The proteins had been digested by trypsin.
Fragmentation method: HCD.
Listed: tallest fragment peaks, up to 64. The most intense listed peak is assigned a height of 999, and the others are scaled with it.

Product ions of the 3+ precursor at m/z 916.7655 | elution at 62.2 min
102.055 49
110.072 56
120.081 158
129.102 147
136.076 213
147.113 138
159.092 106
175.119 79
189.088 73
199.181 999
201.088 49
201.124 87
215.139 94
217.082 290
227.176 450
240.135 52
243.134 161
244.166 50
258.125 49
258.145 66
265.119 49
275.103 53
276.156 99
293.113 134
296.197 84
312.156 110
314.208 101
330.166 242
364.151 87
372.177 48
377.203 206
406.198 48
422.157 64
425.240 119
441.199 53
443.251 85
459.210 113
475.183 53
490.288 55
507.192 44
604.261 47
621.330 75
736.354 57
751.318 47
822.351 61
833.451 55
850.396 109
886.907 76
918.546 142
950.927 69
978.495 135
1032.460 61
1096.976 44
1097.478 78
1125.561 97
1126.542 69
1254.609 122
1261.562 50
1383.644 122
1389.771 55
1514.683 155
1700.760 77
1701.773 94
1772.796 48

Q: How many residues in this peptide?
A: Length: 22 residues.

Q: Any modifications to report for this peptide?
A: The answer is no.

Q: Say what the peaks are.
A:
199.18  a2
227.18  b2
217.08  int(SE)
330.17  int(LSE)
136.08  immonium Y
377.20  y3
243.13  int(EL)
120.08  immonium F
1514.68  y12
129.10  y1-H2O
147.11  y1
978.50  y8
293.11  int(EY)
1383.64  y11
1254.61  y10
425.24  b4-H2O
459.21  int(SELE)
312.16  int(LSE-H2O)
850.40  y7
159.09  immonium W
314.21  b3
276.16  y2
1125.56  y9
215.14  int(LT)
1701.77  y13 M+1
201.12  int(LS)
364.15  int(YEA)
443.25  b4
296.20  b3-H2O
1097.48  y17 2+ M+1
1700.76  y13
621.33  y5
189.09  int(SE-CO)
950.93  y15 2+
258.15  y2-H2O
422.16  int(EYE)
1032.46  y16 2+
736.35  y6
490.29  y4
275.10  int(EY-H2O)
1261.56  y20 2+
258.13  int(AW)
201.09  int(EA)
265.12  int(EY-CO)
102.06  immonium E
406.20  int(LEY)
372.18  int(ELE)
1096.98  y17 2+

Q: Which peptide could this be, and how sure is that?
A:
1) LLSELEYEAWMEEFKNDMLTEK [99%]

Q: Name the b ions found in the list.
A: b2, b3 and b4.

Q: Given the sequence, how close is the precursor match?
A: Since the calculated m/z is 916.7643, the error works out to +1.3 ppm.